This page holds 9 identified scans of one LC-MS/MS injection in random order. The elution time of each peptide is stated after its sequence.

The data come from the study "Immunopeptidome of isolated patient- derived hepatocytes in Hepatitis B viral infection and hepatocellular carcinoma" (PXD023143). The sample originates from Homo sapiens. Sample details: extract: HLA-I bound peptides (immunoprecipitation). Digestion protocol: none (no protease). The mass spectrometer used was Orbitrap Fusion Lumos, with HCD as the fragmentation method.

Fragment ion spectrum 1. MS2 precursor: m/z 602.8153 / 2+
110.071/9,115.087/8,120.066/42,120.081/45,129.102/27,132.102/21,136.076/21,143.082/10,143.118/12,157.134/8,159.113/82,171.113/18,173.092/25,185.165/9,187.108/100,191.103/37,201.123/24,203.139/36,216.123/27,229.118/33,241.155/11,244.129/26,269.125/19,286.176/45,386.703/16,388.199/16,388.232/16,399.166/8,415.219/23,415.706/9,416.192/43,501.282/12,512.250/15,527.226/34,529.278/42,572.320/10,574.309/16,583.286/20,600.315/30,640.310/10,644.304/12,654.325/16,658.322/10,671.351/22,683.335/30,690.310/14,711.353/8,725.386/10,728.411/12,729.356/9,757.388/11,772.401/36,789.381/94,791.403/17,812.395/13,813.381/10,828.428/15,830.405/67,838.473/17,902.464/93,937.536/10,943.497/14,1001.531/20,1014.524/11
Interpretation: SVVEPGNFIAAT
Estimated confidence: 0.99
Next best: nothing close
Peak annotations:
187.108,b2
159.113,a2
830.405,b8
286.176,b3
120.081,imm F
416.192,internal PGNF
120.066,y1
529.278,internal PGNFI
191.103,y2
772.401,y8-18
600.315,internal PGNFIA
683.335,b7
244.129,y3-18
173.092,y2-18
415.219,b4
269.125,internal PGN
943.497,b9
812.395,b8-18
1014.524,b10
813.381,b8-17
Probably mixed in: KM[+15.9949]LDEGVIVAL, charge 2, m/z 602.34; its peaks: y1 132.102, y2 203.139, b6 690.310, b7 789.381, b8 902.464, b9 1001.531
RT: 70.6 min

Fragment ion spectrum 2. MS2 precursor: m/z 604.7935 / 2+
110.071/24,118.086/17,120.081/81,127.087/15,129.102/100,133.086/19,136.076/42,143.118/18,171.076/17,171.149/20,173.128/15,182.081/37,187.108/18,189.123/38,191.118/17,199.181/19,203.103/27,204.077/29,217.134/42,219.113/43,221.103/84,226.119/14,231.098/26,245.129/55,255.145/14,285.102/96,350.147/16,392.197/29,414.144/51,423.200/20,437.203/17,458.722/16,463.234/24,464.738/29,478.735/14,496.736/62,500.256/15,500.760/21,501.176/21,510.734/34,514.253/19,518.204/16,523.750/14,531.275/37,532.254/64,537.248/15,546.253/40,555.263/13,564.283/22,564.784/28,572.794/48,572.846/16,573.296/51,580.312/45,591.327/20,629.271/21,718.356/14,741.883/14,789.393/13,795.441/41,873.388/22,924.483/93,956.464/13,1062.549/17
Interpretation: M[+15.9949]HESKPFFAV
Estimated confidence: 0.99
Next best: nothing close
Peak annotations:
285.102,b2
924.483,y8
221.103,b2-64
120.081,imm F
573.296,p-64^2+ isotope
414.144,b3
572.794,p-64^2+
580.312,y5
795.441,y7
546.253,b9^2+
189.123,y2
531.275,y9^2+
510.734,b8^2+
392.197,internal PFF
110.071,imm H
463.234,internal PFFA
873.388,b7
629.271,b5
501.176,b4
118.086,y1
437.203,b7^2+
350.147,b3-64
537.248,b9-18^2+
956.464,b8-64
RT: 56.1 min

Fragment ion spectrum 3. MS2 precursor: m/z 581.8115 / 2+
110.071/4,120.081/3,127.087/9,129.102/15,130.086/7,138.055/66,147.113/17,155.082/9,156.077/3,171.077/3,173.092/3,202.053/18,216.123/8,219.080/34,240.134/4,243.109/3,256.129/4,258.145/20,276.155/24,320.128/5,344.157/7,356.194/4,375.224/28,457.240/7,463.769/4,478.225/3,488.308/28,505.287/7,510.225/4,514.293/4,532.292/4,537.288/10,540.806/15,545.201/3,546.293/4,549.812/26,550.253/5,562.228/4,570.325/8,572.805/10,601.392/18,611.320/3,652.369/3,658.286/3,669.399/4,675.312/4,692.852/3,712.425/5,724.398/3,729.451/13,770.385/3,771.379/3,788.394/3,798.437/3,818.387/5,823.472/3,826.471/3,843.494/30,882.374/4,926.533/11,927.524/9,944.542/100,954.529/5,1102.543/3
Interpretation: AM[+15.9949]TNQILVEK
Estimated confidence: 0.99
Next best: nothing close
Peak annotations:
944.542,y8
219.080,b2
843.494,y7
375.224,y3
488.308,y4
549.812,p-64^2+
276.155,y2
258.145,y2-18
601.392,y5
147.113,y1
129.102,y1-18
729.451,y6
926.533,y8-18
572.805,p-18^2+
537.288,y9-18^2+
155.082,b2-64
457.240,internal TNQI
344.157,internal TNQ
130.086,y1-17
712.425,y6-17
320.128,b3
562.228,b5
463.769,y8-18^2+
514.293,y9-64^2+
675.312,b6
546.293,y9^2+
256.129,b3-64
356.194,internal NQI
545.201,b5-17
724.398,b7-64
243.109,internal NQ
770.385,b7-18
658.286,b6-17
826.471,y7-17
823.472,b8-64
788.394,b7
RT: 40.2 min

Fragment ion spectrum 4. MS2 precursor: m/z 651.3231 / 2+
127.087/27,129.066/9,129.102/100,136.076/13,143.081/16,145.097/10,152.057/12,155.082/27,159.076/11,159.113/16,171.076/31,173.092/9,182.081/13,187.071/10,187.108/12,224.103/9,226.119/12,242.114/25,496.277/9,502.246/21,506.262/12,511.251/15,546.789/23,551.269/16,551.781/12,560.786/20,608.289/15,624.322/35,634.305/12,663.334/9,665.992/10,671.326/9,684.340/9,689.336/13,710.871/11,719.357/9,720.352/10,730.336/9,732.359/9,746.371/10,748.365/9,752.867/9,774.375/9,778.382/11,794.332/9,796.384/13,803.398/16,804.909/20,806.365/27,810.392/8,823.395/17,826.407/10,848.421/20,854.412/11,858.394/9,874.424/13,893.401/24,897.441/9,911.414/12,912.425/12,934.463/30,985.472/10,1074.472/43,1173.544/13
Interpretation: KVYDDGQKSVY
Estimated confidence: 0.99
Next best: nothing close
Peak annotations:
1074.472,y9
934.463,b8
806.365,b7
893.401,y8-18
502.246,b9-18^2+
560.786,b10^2+
511.251,b9^2+
1173.544,y10
796.384,y7
182.081,y1
136.076,imm Y
911.414,y8
551.781,b10-18^2+
506.262,b4
496.277,y4
RT: 32.2 min

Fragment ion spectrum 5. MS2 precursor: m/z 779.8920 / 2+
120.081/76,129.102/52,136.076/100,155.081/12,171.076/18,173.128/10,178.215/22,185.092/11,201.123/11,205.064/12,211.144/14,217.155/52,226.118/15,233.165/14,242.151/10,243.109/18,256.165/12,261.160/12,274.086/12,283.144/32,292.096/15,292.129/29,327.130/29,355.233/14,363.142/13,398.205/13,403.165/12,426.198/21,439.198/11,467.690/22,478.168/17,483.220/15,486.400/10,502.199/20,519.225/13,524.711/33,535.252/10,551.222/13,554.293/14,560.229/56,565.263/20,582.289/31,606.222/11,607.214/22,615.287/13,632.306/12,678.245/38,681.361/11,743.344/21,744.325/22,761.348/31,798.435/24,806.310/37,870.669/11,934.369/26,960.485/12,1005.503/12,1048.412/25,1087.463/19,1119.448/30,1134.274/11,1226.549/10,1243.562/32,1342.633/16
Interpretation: GM[+15.9949]SLNLEPDNVGVVV
Estimated confidence: 0.99
Next best: nothing close
Peak annotations:
217.155,y2
1243.562,b12
582.289,internal PDNVGV
761.348,b7
327.130,internal PDN
798.435,y8
744.325,b7-17
426.198,internal PDNV
743.344,b7-18
502.199,b5-17
1087.463,b10
1342.633,b13
483.220,internal PDNVG
292.096,b3
355.233,y4-18
519.225,b5
632.306,b6
256.165,internal VGV
205.064,b2
274.086,b3-18
RT: 77.9 min

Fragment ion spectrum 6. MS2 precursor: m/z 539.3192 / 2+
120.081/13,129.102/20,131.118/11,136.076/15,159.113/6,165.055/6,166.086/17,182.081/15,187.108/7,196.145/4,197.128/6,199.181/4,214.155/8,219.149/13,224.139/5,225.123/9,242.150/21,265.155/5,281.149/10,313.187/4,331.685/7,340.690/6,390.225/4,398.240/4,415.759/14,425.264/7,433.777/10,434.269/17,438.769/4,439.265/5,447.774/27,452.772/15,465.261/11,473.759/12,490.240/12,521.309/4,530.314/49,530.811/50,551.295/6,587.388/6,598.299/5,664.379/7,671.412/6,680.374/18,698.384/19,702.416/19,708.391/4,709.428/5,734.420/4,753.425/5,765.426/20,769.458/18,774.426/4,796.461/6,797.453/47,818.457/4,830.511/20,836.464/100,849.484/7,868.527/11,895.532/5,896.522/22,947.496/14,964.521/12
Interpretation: QLKDKISVF
Estimated confidence: 0.99
Next best: nothing close
Peak annotations:
530.811,p-17^2+
530.314,p-18^2+
447.774,b8-18^2+
242.150,b2
166.086,y1
120.081,imm F
225.123,b2-17
214.155,a2
796.461,b7-17
895.532,b8-17
265.155,y2
224.139,b2-18
709.428,b6-17
708.391,y6
398.240,b7-18^2+
RT: 53.1 min

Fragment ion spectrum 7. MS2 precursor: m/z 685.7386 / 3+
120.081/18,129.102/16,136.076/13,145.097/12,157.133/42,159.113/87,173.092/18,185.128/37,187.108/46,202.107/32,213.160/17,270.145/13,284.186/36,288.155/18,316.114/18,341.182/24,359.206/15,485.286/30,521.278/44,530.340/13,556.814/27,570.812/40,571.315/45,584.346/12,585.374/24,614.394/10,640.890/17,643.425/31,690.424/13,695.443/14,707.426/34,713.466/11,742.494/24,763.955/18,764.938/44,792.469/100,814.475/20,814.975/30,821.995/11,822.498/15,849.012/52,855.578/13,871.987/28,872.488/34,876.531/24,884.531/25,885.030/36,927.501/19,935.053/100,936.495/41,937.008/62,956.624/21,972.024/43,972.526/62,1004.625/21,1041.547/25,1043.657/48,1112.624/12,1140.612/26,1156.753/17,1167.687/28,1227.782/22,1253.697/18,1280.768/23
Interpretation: SVTALGFVLYKYKLLPRS
Estimated confidence: 0.99
Next best: nothing close
Peak annotations:
792.469,b14^2+
935.053,y16^2+
159.113,a2
849.012,b15^2+
187.108,b2
885.030,y15^2+ isotope
284.186,y5-18^2+
1167.687,y9
884.531,y15^2+
341.182,b4-18
585.374,y5
876.531,y7
1280.768,y10
1004.625,y8
288.155,b3
120.081,imm F
763.955,y12^2+
640.890,y10^2+
359.206,y3
136.076,imm Y
270.145,b3-18
690.424,y11^2+
584.346,y9^2+
713.466,y6
RT: 81.0 min

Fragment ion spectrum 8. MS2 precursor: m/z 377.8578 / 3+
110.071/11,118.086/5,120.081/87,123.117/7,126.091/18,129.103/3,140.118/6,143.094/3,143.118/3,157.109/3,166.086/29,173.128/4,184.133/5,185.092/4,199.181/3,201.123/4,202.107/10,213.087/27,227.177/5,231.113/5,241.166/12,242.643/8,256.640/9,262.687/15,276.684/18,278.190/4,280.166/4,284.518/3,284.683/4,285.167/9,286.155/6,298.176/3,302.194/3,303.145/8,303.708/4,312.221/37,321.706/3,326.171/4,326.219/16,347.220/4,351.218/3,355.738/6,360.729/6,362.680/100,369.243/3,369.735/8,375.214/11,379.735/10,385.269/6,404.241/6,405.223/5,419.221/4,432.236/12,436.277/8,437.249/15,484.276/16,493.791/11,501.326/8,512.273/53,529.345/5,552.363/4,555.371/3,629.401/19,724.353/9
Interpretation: RAFHPDLEF
Estimated confidence: 0.99
Next best: nothing close
Peak annotations:
362.680,b6^2+
120.081,imm F
512.273,b4
166.086,y1
213.087,internal PD
484.276,a4
110.071,imm H
375.214,b3
256.640,b4^2+
724.353,b6
326.171,internal PDL
347.220,a3
185.092,internal PD-28
419.221,b7^2+
RT: 59.8 min

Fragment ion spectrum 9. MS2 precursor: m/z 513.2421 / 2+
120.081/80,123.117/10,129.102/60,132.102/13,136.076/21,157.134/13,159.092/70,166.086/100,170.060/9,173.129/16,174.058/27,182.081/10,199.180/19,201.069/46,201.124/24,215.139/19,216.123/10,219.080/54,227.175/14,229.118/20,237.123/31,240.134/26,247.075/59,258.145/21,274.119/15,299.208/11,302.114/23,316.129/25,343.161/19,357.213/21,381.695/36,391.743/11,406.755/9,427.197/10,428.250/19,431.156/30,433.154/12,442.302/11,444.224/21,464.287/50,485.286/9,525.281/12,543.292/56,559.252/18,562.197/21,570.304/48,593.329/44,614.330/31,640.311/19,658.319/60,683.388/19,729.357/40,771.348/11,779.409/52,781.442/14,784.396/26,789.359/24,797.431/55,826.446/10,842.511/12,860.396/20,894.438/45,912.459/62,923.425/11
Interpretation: MDWEKVAF
Estimated confidence: 0.99
Next best: nothing close
Peak annotations:
166.086,y1
120.081,imm F
159.092,imm W
247.075,b2
543.292,internal WEKV
219.080,a2
779.409,y6
464.287,y4
894.438,y7
593.329,y5
381.695,y6-17^2+
237.123,y2
431.156,internal DWE
789.359,b6
444.224,internal WEK
357.213,internal EKV
562.197,b4
860.396,b7
428.250,internal EKVA
559.252,internal DWEK
433.154,b3
771.348,b6-18
299.208,internal KVA
RT: 74.0 min